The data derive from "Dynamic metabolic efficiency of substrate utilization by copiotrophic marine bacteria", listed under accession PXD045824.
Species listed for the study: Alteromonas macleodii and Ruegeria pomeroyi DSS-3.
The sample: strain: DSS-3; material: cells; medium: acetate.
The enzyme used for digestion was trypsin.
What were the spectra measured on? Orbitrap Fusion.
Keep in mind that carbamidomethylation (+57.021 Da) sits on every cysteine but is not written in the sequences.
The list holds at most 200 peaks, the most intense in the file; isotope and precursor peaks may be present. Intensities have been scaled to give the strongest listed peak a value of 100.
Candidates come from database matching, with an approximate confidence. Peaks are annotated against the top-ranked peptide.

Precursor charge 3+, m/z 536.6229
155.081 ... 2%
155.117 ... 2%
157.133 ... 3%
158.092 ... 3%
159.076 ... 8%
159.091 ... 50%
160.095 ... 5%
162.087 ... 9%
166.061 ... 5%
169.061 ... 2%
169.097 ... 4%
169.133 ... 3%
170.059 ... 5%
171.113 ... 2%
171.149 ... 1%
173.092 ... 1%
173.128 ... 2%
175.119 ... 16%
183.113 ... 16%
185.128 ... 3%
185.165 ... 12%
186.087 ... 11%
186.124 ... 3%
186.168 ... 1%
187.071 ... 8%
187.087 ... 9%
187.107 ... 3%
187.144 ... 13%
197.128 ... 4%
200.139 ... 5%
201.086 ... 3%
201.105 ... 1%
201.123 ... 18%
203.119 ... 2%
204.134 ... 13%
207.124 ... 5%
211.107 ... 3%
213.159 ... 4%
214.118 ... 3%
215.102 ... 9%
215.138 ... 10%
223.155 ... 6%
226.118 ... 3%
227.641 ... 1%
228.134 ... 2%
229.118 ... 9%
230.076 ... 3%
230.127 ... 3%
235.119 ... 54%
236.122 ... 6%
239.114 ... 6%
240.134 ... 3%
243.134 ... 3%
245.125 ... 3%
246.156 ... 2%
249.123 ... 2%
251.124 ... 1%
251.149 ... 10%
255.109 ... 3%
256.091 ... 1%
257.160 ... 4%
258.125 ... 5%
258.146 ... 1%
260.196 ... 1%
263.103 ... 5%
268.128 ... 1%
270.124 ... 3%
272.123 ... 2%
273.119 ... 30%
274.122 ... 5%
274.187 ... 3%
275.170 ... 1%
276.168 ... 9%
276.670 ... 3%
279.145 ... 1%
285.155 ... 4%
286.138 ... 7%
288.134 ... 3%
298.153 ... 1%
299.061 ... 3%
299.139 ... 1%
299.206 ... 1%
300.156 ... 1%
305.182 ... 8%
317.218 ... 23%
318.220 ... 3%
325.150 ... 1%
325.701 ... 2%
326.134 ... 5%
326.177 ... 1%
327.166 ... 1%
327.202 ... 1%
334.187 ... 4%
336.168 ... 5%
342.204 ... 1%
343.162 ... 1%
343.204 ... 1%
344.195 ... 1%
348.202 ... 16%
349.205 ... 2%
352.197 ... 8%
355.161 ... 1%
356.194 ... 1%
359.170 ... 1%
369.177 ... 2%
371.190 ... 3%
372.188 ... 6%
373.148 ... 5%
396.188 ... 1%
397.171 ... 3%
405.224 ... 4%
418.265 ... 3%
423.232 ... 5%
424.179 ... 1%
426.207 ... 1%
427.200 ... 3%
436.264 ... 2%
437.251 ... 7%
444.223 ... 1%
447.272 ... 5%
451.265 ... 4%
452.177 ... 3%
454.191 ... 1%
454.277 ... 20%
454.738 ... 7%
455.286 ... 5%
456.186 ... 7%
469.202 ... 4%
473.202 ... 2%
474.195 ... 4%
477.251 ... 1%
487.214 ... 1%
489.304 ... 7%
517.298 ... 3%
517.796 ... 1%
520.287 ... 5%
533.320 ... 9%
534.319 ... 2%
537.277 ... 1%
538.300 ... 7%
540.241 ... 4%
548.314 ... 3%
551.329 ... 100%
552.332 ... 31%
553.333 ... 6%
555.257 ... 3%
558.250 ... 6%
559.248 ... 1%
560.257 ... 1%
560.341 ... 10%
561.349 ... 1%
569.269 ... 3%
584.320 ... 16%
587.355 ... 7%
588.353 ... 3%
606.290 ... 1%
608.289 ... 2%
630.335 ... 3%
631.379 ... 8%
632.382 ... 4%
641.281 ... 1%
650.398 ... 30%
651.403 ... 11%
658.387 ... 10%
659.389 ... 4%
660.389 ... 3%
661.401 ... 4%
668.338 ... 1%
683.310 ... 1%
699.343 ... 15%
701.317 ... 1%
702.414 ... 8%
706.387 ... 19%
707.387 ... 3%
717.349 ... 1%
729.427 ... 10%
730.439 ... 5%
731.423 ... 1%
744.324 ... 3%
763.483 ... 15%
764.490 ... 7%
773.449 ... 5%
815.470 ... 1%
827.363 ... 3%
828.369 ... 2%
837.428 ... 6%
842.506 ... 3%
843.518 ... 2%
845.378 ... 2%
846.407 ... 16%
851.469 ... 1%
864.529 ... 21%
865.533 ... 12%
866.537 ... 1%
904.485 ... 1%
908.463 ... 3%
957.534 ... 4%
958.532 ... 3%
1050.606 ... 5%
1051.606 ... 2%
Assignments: 204.134 y2 | 317.218 y3 | 454.277 y4 | 227.641 y4++ | 551.329 y5 | 276.168 y5++ | 650.398 y6 | 325.701 y6++ | 763.483 y7 | 864.529 y8 | 1050.606 y9 | 273.119 b3 | 372.188 b4 | 487.214 b5 | 558.250 b6 | 744.324 b7 | 845.378 b8 | 186.124 y2-H2O | 187.107 y2-NH3 | 299.206 y3-H2O | 436.264 y4-H2O | 437.251 y4-NH3 | 517.298 y9-NH3++ | 255.109 b3-H2O | 256.091 b3-NH3 | 355.161 b4-NH3 | 469.202 b5-H2O | 540.241 b6-H2O | 827.363 b8-H2O | 245.125 a3 | 344.195 a4 | 285.155 int. GQV | 286.138 int. VDA | 334.187 int. VPH | 343.162 int. QVD | 348.202 int. PHI | 359.170 int. AWT | 373.148 int. DAW | 405.224 int. PHIG | 447.272 int. IVPH | 474.195 int. DAWT | 159.091 immonium W | 160.095 immonium W 13C | 274.122 b3 13C | 276.670 y5++ 13C | 318.220 y3 13C | 349.205 int. PHI 13C | 517.796 y9-NH3++ 13C | 552.332 y5 13C | 553.333 y5 13C2 | 559.248 b6 13C | 651.403 y6 13C | 764.490 y7 13C | 828.369 b8-H2O 13C | 865.533 y8 13C | 866.537 y8 13C2 | 1051.606 y9 13C
Peptide call: SGQVDAWTIVPHIGK (prob. 99%)
PTMs: none
Elemental formula: C73H114N20O21
Matched intensity: 43%
Species: Ruegeria pomeroyi
Precursor neutral mass: 1606.847 Da
Order taken from the database: S1-Q3, G14-K15